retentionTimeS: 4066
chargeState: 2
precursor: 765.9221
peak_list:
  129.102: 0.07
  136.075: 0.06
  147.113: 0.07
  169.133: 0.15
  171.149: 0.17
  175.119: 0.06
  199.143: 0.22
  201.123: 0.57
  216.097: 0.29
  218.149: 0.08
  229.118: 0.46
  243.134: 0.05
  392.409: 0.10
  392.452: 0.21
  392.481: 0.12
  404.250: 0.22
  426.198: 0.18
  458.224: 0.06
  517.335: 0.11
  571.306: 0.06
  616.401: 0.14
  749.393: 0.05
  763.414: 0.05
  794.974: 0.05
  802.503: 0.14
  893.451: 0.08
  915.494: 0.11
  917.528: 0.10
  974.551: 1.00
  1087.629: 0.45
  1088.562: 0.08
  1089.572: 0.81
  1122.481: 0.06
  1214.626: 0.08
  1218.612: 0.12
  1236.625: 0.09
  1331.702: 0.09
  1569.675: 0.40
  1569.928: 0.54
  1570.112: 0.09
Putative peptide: DLSQIGDSVVISVAK
Estimated probability: 99%
Calculated mass: 1529.8301 Da | Precursor error: -0.3 ppm | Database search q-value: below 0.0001
What each peak is:
129.102: y1-H2O
147.113: y1
171.149: internal-VV-CO
199.143: internal-VV
201.123: a2
216.097: internal-SQ
218.149: y2
229.118: b2
404.250: y4
426.198: b4-H2O
517.335: y5
616.401: y6
802.503: y8
917.528: y9
974.551: y10
1087.629: y11
1214.626: b12

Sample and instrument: This one is from Schistosoma mansoni. Recorded for this sample: material: esophageal fragment of adult worm; time: adult, 45 days after mouse infection. enzyme=trypsin. Data acquired on Q Exactive HF.